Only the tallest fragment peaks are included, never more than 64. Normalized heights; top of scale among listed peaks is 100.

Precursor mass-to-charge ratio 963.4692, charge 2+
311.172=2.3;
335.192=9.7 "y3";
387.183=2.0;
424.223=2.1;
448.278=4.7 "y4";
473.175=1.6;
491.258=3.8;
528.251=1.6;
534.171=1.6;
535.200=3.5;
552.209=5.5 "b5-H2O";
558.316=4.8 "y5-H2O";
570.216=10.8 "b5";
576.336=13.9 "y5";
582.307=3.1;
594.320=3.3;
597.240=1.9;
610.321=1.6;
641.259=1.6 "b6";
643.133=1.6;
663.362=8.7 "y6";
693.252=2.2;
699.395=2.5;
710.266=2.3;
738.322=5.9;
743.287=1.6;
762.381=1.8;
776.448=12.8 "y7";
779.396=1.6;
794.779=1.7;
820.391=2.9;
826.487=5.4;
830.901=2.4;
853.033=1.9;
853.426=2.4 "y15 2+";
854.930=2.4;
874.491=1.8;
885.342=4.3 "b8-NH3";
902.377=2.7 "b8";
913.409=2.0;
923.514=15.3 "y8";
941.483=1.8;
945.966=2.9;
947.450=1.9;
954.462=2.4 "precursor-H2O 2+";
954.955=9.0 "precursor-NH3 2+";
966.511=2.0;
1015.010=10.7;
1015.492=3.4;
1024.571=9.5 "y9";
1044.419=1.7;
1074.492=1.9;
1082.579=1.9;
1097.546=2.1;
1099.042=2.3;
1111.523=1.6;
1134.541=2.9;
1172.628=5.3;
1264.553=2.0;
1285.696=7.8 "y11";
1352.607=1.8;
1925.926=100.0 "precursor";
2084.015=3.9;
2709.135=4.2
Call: YGFSDANFTFLSQISTK 99%
Mods: none; Molecular formula: C89H128N20O28; Calculated mass: 1924.9207 Da; Error: +1.6 ppm; Explained intensity: 65%; Bond coverage: 10 of 16; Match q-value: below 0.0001; Protein match: TonB-dependent Receptor Plug Domain (SAMN05444388_101216, A0A1M5G1Z3); Protein positions: 290-306; Organism: Flavobacterium johnsoniae; Residues whose order the peaks leave open: Y1-G2, F3-D5, N7-F8, S15-K17

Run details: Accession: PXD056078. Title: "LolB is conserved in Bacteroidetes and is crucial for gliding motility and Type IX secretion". organism=Flavobacterium johnsoniae. The protein sample was treated with trypsin for digestion. MS used: timsTOF Pro.